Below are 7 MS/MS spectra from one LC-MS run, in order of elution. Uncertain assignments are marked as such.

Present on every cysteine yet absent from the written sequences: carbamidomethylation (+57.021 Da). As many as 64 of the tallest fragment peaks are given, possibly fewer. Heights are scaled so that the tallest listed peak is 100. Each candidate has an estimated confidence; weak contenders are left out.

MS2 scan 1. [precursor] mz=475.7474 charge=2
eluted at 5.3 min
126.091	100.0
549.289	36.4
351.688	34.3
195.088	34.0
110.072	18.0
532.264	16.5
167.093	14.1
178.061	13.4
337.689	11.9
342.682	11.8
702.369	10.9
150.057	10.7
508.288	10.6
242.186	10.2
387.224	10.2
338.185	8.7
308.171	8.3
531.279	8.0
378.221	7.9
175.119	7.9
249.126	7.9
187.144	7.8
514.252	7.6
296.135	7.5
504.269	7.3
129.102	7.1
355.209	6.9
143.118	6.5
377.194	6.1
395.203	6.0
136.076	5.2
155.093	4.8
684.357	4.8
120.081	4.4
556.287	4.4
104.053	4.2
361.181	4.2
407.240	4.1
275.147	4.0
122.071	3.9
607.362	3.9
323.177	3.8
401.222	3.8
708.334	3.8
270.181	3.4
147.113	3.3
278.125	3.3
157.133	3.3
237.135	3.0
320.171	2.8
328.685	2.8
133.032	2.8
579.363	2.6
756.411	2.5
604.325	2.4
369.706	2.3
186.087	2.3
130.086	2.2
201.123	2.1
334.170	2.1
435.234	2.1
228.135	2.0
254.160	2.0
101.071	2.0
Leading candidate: GHTVHK(+42.01)VM [very strong]
Calculated monoisotopic mass: 949.4804 Da; Bond coverage: 6 of 7; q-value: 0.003; From protein: Succinate--CoA ligase [ADP-forming] subunit beta 1 (sucC1, Q9KY56)
Assigned peaks:
126.091	100.0 imm K(ac)-NH3
549.289	36.4 unassigned
351.688	34.3 b6 2+
195.088	34.0 b2
110.072	18.0 imm H
532.264	16.5 b5
167.093	14.1 a2
178.061	13.4 unassigned
337.689	11.9 unassigned
342.682	11.8 b6-H2O 2+
702.369	10.9 b6
150.057	10.7 y1
508.288	10.6 internal TVHK(+42.01)
242.186	10.2 unassigned
387.224	10.2 unassigned
338.185	8.7 internal HTV
308.171	8.3 unassigned
531.279	8.0 unassigned
378.221	7.9 unassigned
175.119	7.9 unassigned
249.126	7.9 y2
187.144	7.8 unassigned
514.252	7.6 b5-H2O
296.135	7.5 b3
504.269	7.3 a5
129.102	7.1 unassigned
355.209	6.9 unassigned
143.118	6.5 imm K(ac)
377.194	6.1 b4-H2O
395.203	6.0 b4
136.076	5.2 unassigned
155.093	4.8 unassigned
684.357	4.8 b6-H2O
120.081	4.4 unassigned
556.287	4.4 y4
104.053	4.2 imm M
361.181	4.2 unassigned
407.240	4.1 internal VHK(+42.01)
275.147	4.0 unassigned
122.071	3.9 unassigned
607.362	3.9 unassigned
323.177	3.8 unassigned
401.222	3.8 b7 2+
708.334	3.8 unassigned
270.181	3.4 unassigned
147.113	3.3 unassigned
278.125	3.3 b3-H2O
157.133	3.3 unassigned
237.135	3.0 unassigned
320.171	2.8 internal HTV-H2O
328.685	2.8 unassigned
133.032	2.8 unassigned
579.363	2.6 unassigned
756.411	2.5 y6
604.325	2.4 unassigned
369.706	2.3 y6-H2O 2+
186.087	2.3 unassigned
130.086	2.2 unassigned
201.123	2.1 unassigned
334.170	2.1 unassigned
435.234	2.1 unassigned
228.135	2.0 unassigned
254.160	2.0 unassigned
101.071	2.0 unassigned

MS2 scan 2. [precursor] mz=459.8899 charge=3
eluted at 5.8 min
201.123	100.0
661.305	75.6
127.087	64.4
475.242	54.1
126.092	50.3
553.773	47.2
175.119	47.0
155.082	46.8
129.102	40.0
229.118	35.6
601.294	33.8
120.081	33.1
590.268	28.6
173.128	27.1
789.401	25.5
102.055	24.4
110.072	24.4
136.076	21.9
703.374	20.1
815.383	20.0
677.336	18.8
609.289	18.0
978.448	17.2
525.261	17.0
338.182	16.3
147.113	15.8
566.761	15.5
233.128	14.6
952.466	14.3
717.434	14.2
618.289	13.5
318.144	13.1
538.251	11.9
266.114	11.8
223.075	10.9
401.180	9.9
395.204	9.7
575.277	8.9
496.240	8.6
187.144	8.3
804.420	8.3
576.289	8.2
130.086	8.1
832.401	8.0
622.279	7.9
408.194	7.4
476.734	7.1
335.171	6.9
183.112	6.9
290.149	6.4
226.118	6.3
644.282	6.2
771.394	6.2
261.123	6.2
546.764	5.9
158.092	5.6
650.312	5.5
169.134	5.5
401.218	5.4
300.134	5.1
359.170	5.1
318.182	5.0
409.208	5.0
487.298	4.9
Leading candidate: none found

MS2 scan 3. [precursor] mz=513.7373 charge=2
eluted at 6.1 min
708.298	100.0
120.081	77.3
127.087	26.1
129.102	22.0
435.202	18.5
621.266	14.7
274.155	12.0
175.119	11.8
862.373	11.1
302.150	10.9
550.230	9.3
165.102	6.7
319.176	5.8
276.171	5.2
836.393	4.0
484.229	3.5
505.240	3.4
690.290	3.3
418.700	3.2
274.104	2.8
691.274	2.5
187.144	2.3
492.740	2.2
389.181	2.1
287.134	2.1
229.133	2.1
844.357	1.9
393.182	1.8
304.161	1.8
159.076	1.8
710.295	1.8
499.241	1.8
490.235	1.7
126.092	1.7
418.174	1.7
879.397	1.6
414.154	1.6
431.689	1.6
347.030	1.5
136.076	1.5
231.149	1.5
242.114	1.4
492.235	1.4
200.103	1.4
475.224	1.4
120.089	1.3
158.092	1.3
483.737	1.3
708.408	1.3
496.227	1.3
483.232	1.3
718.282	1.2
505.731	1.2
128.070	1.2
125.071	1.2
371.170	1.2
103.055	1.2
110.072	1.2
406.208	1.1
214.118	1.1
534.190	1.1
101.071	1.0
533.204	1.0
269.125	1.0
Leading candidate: FK(+43.01)SADMER [weak] / (+43.01)-FKSADMER [very weak]
The site of the modification is ambiguous.
From protein: Secreted protein (SCO1793, Q8CK18)
Assigned peaks, taking the likeliest candidate:
708.298	100.0 y6
120.081	77.3 imm F
127.087	26.1 unassigned
129.102	22.0 unassigned
435.202	18.5 y3
621.266	14.7 y5
274.155	12.0 unassigned
175.119	11.8 y1
862.373	11.1 y7-NH3
302.150	10.9 b2-NH3
550.230	9.3 y4
165.102	6.7 unassigned
319.176	5.8 b2
276.171	5.2 unassigned
836.393	4.0 unassigned
484.229	3.5 unassigned
505.240	3.4 unassigned
690.290	3.3 y6-H2O
418.700	3.2 unassigned
274.104	2.8 internal SAD
691.274	2.5 y6-NH3
187.144	2.3 unassigned
492.740	2.2 unassigned
389.181	2.1 b3-NH3
287.134	2.1 y2-NH3
229.133	2.1 unassigned
844.357	1.9 unassigned
393.182	1.8 unassigned
304.161	1.8 y2
159.076	1.8 internal SA
710.295	1.8 unassigned
499.241	1.8 unassigned
490.235	1.7 unassigned
126.092	1.7 unassigned
418.174	1.7 y3-NH3
879.397	1.6 y7
414.154	1.6 unassigned
431.689	1.6 y7-NH3 2+
347.030	1.5 unassigned
136.076	1.5 unassigned
231.149	1.5 unassigned
242.114	1.4 unassigned
492.235	1.4 unassigned
200.103	1.4 unassigned
475.224	1.4 unassigned
120.089	1.3 unassigned
158.092	1.3 y1-NH3
483.737	1.3 unassigned
708.408	1.3 unassigned
496.227	1.3 unassigned
483.232	1.3 unassigned
718.282	1.2 unassigned
505.731	1.2 unassigned
128.070	1.2 unassigned
125.071	1.2 unassigned
371.170	1.2 unassigned
103.055	1.2 unassigned
110.072	1.2 unassigned
406.208	1.1 b3
214.118	1.1 unassigned
534.190	1.1 unassigned
101.071	1.0 unassigned
533.204	1.0 y4-NH3
269.125	1.0 unassigned

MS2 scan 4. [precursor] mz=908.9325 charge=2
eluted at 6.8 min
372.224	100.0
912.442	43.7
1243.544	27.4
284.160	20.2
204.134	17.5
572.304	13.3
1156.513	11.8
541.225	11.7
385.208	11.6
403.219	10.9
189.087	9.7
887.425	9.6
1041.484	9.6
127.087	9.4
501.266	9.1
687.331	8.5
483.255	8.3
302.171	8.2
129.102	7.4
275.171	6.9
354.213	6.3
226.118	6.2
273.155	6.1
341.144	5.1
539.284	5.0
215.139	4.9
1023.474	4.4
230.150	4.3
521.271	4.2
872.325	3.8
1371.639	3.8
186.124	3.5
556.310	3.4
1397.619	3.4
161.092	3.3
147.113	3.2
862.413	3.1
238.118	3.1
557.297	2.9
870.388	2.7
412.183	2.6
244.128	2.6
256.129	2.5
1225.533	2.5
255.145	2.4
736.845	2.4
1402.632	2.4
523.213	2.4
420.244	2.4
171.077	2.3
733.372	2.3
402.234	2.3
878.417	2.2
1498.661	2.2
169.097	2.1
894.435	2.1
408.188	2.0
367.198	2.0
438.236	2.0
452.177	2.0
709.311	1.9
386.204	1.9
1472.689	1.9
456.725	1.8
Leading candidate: TSLTK(+43.01)SDEPQDAEPAGK [strong]
Calculated monoisotopic mass: 1815.8487 Da; Bond coverage: 14 of 16; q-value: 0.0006; From protein: Membrane protein insertase YidC (yidC, O54569)
Assigned peaks:
372.224	100.0 y4
912.442	43.7 y9
1243.544	27.4 y12
284.160	20.2 b3-H2O
204.134	17.5 y2
572.304	13.3 y6
1156.513	11.8 y11
541.225	11.7 internal PQDAE
385.208	11.6 b4-H2O
403.219	10.9 b4
189.087	9.7 b2
887.425	9.6 unassigned
1041.484	9.6 y10
127.087	9.4 unassigned
501.266	9.1 y5
687.331	8.5 y7
483.255	8.3 y5-H2O
302.171	8.2 b3
129.102	7.4 y1-H2O
275.171	6.9 y3
354.213	6.3 y4-H2O
226.118	6.2 internal PQ
273.155	6.1 internal TK(+43.01)
341.144	5.1 internal PQD
539.284	5.0 unassigned
215.139	4.9 internal LT
1023.474	4.4 y10-H2O
230.150	4.3 unassigned
521.271	4.2 unassigned
872.325	3.8 unassigned
1371.639	3.8 unassigned
186.124	3.5 y2-H2O
556.310	3.4 b5-H2O
1397.619	3.4 y13-NH3
161.092	3.3 a2
147.113	3.2 y1
862.413	3.1 unassigned
238.118	3.1 unassigned
557.297	2.9 b5-NH3
870.388	2.7 unassigned
412.183	2.6 internal PQDA
244.128	2.6 unassigned
256.129	2.5 unassigned
1225.533	2.5 y12-H2O
255.145	2.4 internal TK(+43.01)-H2O
736.845	2.4 unassigned
1402.632	2.4 unassigned
523.213	2.4 unassigned
420.244	2.4 unassigned
171.077	2.3 b2-H2O
733.372	2.3 unassigned
402.234	2.3 unassigned
878.417	2.2 unassigned
1498.661	2.2 y14-NH3
169.097	2.1 internal PA
894.435	2.1 y9-H2O
408.188	2.0 unassigned
367.198	2.0 unassigned
438.236	2.0 unassigned
452.177	2.0 unassigned
709.311	1.9 unassigned
386.204	1.9 unassigned
1472.689	1.9 unassigned
456.725	1.8 y9 2+

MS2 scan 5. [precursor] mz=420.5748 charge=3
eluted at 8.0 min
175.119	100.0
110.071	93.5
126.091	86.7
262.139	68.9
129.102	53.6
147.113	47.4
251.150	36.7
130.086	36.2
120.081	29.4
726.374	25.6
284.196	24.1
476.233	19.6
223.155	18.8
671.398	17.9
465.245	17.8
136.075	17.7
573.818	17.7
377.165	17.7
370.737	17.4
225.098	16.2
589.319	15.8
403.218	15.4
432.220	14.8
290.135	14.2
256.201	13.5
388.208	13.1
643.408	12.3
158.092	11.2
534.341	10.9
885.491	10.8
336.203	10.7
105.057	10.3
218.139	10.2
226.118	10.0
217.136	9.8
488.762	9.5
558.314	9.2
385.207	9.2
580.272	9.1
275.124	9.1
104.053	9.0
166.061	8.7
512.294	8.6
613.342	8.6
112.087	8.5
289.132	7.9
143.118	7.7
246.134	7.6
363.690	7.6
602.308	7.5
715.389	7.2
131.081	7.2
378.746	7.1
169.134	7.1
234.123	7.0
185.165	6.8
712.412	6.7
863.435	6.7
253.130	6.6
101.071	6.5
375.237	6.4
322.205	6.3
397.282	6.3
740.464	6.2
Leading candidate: LK(+42.01)LHHLVDDK [very strong]
Calculated monoisotopic mass: 1258.7034 Da; Bond coverage: 9 of 9; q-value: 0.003; From protein: DNA-directed RNA polymerase subunit beta (rpoB, Q9L0L0)
Assigned peaks:
175.119	100.0 unassigned
110.071	93.5 imm H
126.091	86.7 imm K(ac)-NH3
262.139	68.9 y2
129.102	53.6 y1-H2O
147.113	47.4 y1
251.150	36.7 unassigned
130.086	36.2 y1-NH3
120.081	29.4 unassigned
726.374	25.6 y6
284.196	24.1 b2
476.233	19.6 y4
223.155	18.8 unassigned
671.398	17.9 b5
465.245	17.8 internal HLVD
136.075	17.7 unassigned
573.818	17.7 y9 2+
377.165	17.7 y3
370.737	17.4 unassigned
225.098	16.2 unassigned
589.319	15.8 y5
403.218	15.4 unassigned
432.220	14.8 y7 2+
290.135	14.2 unassigned
256.201	13.5 a2
388.208	13.1 internal LHH
643.408	12.3 unassigned
158.092	11.2 unassigned
534.341	10.9 b4
885.491	10.8 unassigned
336.203	10.7 b5 2+
105.057	10.3 unassigned
218.139	10.2 unassigned
226.118	10.0 unassigned
217.136	9.8 unassigned
488.762	9.5 y8 2+
558.314	9.2 internal K(+42.01)LHH
385.207	9.2 unassigned
580.272	9.1 unassigned
275.124	9.1 unassigned
104.053	9.0 unassigned
166.061	8.7 unassigned
512.294	8.6 unassigned
613.342	8.6 unassigned
112.087	8.5 unassigned
289.132	7.9 unassigned
143.118	7.7 imm K(ac)
246.134	7.6 unassigned
363.690	7.6 y6 2+
602.308	7.5 unassigned
715.389	7.2 unassigned
131.081	7.2 unassigned
378.746	7.1 unassigned
169.134	7.1 unassigned
234.123	7.0 unassigned
185.165	6.8 unassigned
712.412	6.7 unassigned
863.435	6.7 y7
253.130	6.6 unassigned
101.071	6.5 unassigned
375.237	6.4 unassigned
322.205	6.3 unassigned
397.282	6.3 b3
740.464	6.2 unassigned

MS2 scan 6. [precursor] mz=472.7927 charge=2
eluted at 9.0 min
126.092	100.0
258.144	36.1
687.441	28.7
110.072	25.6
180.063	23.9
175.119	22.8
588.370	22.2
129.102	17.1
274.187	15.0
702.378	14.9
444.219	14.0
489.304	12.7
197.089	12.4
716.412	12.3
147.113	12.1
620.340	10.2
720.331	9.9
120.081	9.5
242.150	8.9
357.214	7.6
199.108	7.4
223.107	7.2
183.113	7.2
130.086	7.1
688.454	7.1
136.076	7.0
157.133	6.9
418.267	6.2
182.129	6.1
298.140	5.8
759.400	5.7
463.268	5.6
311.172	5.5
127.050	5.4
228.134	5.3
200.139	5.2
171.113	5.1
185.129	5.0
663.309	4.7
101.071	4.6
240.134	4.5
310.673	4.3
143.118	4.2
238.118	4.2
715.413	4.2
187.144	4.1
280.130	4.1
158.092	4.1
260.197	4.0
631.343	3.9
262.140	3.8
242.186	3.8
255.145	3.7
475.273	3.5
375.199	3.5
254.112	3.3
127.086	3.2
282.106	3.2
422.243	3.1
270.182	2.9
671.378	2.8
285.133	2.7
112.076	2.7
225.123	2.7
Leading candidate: SK(+42.01)VVAGTLK [very strong]
Calculated monoisotopic mass: 943.5702 Da; Bond coverage: 6 of 8; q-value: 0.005; From protein: Phage tail protein (SCO4252, Q9L0N9)
Assigned peaks:
126.092	100.0 imm K(ac)-NH3
258.144	36.1 b2
687.441	28.7 y7
110.072	25.6 unassigned
180.063	23.9 unassigned
175.119	22.8 unassigned
588.370	22.2 y6
129.102	17.1 y1-H2O
274.187	15.0 unassigned
702.378	14.9 unassigned
444.219	14.0 unassigned
489.304	12.7 y5
197.089	12.4 unassigned
716.412	12.3 unassigned
147.113	12.1 y1
620.340	10.2 unassigned
720.331	9.9 unassigned
120.081	9.5 unassigned
242.150	8.9 unassigned
357.214	7.6 b3
199.108	7.4 unassigned
223.107	7.2 unassigned
183.113	7.2 unassigned
130.086	7.1 y1-NH3
688.454	7.1 unassigned
136.076	7.0 unassigned
157.133	6.9 unassigned
418.267	6.2 y4
182.129	6.1 unassigned
298.140	5.8 unassigned
759.400	5.7 unassigned
463.268	5.6 unassigned
311.172	5.5 unassigned
127.050	5.4 unassigned
228.134	5.3 internal VAG
200.139	5.2 unassigned
171.113	5.1 unassigned
185.129	5.0 unassigned
663.309	4.7 unassigned
101.071	4.6 unassigned
240.134	4.5 b2-H2O
310.673	4.3 unassigned
143.118	4.2 imm K(ac)
238.118	4.2 unassigned
715.413	4.2 unassigned
187.144	4.1 unassigned
280.130	4.1 unassigned
158.092	4.1 unassigned
260.197	4.0 y2
631.343	3.9 unassigned
262.140	3.8 unassigned
242.186	3.8 y2-H2O
255.145	3.7 unassigned
475.273	3.5 unassigned
375.199	3.5 unassigned
254.112	3.3 unassigned
127.086	3.2 unassigned
282.106	3.2 unassigned
422.243	3.1 unassigned
270.182	2.9 internal VVA
671.378	2.8 unassigned
285.133	2.7 unassigned
112.076	2.7 unassigned
225.123	2.7 unassigned

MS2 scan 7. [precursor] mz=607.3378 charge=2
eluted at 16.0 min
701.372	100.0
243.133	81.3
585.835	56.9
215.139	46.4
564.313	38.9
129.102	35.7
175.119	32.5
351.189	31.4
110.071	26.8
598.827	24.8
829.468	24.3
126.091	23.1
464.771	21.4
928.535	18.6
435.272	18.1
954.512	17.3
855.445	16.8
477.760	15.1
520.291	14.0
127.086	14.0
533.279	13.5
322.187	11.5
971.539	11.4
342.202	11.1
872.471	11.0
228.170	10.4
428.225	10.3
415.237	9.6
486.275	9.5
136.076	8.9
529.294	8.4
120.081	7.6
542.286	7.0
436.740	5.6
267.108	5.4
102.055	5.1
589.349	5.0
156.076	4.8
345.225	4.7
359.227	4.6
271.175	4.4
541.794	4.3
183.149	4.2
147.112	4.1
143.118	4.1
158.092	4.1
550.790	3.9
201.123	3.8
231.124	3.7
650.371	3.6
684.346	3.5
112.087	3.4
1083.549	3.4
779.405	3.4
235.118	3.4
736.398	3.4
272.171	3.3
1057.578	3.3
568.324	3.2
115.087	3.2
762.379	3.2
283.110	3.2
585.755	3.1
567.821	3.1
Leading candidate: LEVK(+43.01)HEIFR [strong]
Calculated monoisotopic mass: 1212.6615 Da; Bond coverage: 8 of 8; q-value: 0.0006; From protein: 3-hydroxybutyryl-coA dehydrogenase (SCO5385, Q9K4C6)
Assigned peaks:
701.372	100.0 y5
243.133	81.3 b2
585.835	56.9 unassigned
215.139	46.4 a2
564.313	38.9 y4
129.102	35.7 unassigned
175.119	32.5 y1
351.189	31.4 y5 2+
110.071	26.8 imm H
598.827	24.8 parent-NH3 2+
829.468	24.3 unassigned
126.091	23.1 unassigned
464.771	21.4 unassigned
928.535	18.6 unassigned
435.272	18.1 y3
954.512	17.3 y7-NH3
855.445	16.8 y6-NH3
477.760	15.1 y7-NH3 2+
520.291	14.0 unassigned
127.086	14.0 unassigned
533.279	13.5 unassigned
322.187	11.5 y2
971.539	11.4 y7
342.202	11.1 b3
872.471	11.0 y6
228.170	10.4 unassigned
428.225	10.3 y6-NH3 2+
415.237	9.6 unassigned
486.275	9.5 y7 2+
136.076	8.9 unassigned
529.294	8.4 unassigned
120.081	7.6 imm F
542.286	7.0 y8-NH3 2+
436.740	5.6 y6 2+
267.108	5.4 internal HE
102.055	5.1 imm E
589.349	5.0 unassigned
156.076	4.8 unassigned
345.225	4.7 unassigned
359.227	4.6 unassigned
271.175	4.4 internal VK(+43.01)
541.794	4.3 y8-H2O 2+
183.149	4.2 unassigned
147.112	4.1 unassigned
143.118	4.1 unassigned
158.092	4.1 y1-NH3
550.790	3.9 y8 2+
201.123	3.8 unassigned
231.124	3.7 unassigned
650.371	3.6 unassigned
684.346	3.5 y5-NH3
112.087	3.4 imm R-NH3
1083.549	3.4 y8-NH3
779.405	3.4 b6
235.118	3.4 unassigned
736.398	3.4 unassigned
272.171	3.3 unassigned
1057.578	3.3 unassigned
568.324	3.2 unassigned
115.087	3.2 unassigned
762.379	3.2 b6-NH3
283.110	3.2 unassigned
585.755	3.1 unassigned
567.821	3.1 unassigned

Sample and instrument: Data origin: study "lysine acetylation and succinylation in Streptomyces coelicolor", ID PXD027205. Organism: Streptomyces coelicolor. The study maps lysine acetylation and succinylation in Streptomyces coelicolor and tests how deleting the sirtuin-type deacylases CobB1 and CobB2 changes them. Wild type was profiled for the acetylome, and wild type, ∆SccobB1 and ∆SccobB2 were quantified in three biological replicates after antibody enrichment of acetylated or succinylated peptides. Experimental condition: strain: M145; material: mycelium cells; medium: TSB with 50 mM glucose; time: log phase, 2 days. Proteins were proteolysed with trypsin. Data were collected with HCD fragmentation on Q Exactive HF-X.